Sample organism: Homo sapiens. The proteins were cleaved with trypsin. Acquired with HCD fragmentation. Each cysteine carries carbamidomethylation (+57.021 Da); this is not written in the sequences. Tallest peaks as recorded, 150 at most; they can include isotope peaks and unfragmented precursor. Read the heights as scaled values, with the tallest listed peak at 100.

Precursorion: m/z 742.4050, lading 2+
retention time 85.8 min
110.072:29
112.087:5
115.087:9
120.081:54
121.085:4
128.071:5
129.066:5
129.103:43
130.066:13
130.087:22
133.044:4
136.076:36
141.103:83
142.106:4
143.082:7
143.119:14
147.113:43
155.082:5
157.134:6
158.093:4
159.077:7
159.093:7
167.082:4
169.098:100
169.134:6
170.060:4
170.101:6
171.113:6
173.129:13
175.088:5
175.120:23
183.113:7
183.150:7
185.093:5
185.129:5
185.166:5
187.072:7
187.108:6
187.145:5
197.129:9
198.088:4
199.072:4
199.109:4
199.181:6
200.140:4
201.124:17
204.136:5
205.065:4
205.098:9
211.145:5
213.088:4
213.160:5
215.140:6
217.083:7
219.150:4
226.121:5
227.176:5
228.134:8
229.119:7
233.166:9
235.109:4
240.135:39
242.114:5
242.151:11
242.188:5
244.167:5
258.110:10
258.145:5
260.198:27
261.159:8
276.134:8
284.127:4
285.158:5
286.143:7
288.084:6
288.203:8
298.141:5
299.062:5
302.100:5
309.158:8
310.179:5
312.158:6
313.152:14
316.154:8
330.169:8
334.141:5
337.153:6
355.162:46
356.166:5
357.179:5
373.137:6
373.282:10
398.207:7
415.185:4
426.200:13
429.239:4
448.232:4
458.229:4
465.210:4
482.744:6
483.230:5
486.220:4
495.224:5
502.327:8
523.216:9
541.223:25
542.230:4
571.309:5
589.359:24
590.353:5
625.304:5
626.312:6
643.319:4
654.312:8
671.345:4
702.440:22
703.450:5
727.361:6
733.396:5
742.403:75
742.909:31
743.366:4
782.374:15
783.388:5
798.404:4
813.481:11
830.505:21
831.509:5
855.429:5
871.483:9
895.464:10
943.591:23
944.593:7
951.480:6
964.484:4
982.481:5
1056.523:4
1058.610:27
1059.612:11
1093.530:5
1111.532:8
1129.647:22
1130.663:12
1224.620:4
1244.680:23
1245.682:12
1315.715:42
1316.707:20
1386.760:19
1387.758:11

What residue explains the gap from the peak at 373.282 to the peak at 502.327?
The gap comes to 129.045. The residue that fits is glutamate (E), residue mass 129.043.

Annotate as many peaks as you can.
int AA-CO = 115.087, y1-H2O = 129.103, y1-NH3 = 130.087, a2 = 141.103, a2+i = 142.106, int AA = 143.082, y1 = 147.113, int AD-CO = 159.077, b2 = 169.098, b2+i = 170.101, int LS-CO = 173.129, int LS-H2O = 183.113, int AD = 187.072, int SE-H2O = 199.072, int IL-CO = 199.181, int LS = 201.124, int SE = 217.083, int IL = 227.176, int DL = 229.119, b3 = 240.135, int LQ = 242.151, y2-H2O = 242.188, int AAD = 258.110, y2 = 260.198, int DAD = 302.100, int LSE-H2O = 312.158, int LSE = 330.169, b4-H2O = 337.153, b4 = 355.162, b4+i = 356.166, int DLQ = 357.179, int ADAD = 373.137, y3 = 373.282, a5 = 398.207, int DADL = 415.185, b5 = 426.200, int QLSE = 458.229, y4 = 502.327, b6-H2O = 523.216, b6 = 541.223, b6+i = 542.230, y5 = 589.359, a7 = 626.312, b7 = 654.312, y6 = 702.440, prec-H2O(2+) = 733.396, prec(2+) = 742.403, prec(2+)+i = 742.909, b8 = 782.374, y7-NH3 = 813.481, y7 = 830.505, y7+i = 831.509, b9 = 895.464, y8 = 943.591, y8+i = 944.593, b10-H2O = 964.484, b10 = 982.481, y9 = 1058.610, y9+i = 1059.612, b11-H2O = 1093.530, b11 = 1111.532, y10 = 1129.647, b12 = 1224.620, y11 = 1244.680, y11+i = 1245.682, y12 = 1315.715, y12+i = 1316.707, y13 = 1386.760, y13+i = 1387.758

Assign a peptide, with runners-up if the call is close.
1. PAADADLQLSEILK | 99%

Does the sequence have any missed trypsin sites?
It has none.